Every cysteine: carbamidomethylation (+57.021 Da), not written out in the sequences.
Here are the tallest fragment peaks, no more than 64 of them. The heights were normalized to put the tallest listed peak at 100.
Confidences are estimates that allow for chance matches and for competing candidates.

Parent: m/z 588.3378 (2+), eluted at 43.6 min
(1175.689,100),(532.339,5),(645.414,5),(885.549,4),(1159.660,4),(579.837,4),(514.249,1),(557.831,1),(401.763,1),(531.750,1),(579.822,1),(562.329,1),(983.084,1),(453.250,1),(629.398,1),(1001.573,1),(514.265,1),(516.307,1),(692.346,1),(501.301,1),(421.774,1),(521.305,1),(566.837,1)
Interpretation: CITRLPFLR
Confidence in the match: probable, 90%
Not ruled out: none found
Mods: only the fixed ones
Calculated monoisotopic mass: 1174.6645 Da
Cleavages seen: 2 of 8
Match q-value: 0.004
Fragment ions: b4-NH3 = 514.249 | parent-NH3++ = 579.822 | y5 = 645.414 | b8 = 1001.573

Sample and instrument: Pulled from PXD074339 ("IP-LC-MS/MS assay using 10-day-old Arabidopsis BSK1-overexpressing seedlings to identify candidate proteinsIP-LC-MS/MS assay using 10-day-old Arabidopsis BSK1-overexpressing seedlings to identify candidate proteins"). Species: Arabidopsis thaliana. The proteins were cleaved with trypsin. Note that the data were acquired on timsTOF Pro with CID fragmentation.